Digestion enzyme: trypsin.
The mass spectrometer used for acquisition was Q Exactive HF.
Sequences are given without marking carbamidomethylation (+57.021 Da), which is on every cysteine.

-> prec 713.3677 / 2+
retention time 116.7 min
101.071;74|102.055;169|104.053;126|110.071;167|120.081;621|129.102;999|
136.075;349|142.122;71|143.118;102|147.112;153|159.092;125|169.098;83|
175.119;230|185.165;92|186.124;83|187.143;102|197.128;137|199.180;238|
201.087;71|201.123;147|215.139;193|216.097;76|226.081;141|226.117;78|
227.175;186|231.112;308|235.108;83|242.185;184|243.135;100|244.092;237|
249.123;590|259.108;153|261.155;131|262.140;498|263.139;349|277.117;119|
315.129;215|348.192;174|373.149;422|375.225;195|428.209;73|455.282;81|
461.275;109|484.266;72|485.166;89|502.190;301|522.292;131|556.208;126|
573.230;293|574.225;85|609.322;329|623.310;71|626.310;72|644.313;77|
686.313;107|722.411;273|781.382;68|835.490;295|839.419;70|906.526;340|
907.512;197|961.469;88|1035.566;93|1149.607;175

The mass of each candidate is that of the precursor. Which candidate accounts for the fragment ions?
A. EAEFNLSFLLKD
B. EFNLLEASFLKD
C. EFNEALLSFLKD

Selected: C, EFNEALLSFLKD.

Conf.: 0.99
Ions assigned: 262.140 is y2 | 375.225 is y3 | 522.292 is y4 | 609.322 is y5 | 722.411 is y6 | 835.490 is y7 | 906.526 is y8 | 1035.566 is y9 | 1149.607 is y10 | 277.117 is b2 | 259.108 is b2-H2O | 373.149 is b3-H2O | 502.190 is b4-H2O | 573.230 is b5-H2O | 686.313 is b6-H2O | 102.055 is a1 | 249.123 is a2 | 199.180 is int LL-CO | 201.087 is int EA | 201.123 is int LS | 216.097 is int NE-CO | 226.081 is int NE-H2O | 227.175 is int LL | 235.108 is int SF | 242.185 is int LK | 244.092 is int NE | 315.129 is int NEA | 348.192 is int LSF | 428.209 is int NEAL | 461.275 is int LLSF | 120.081 is F immonium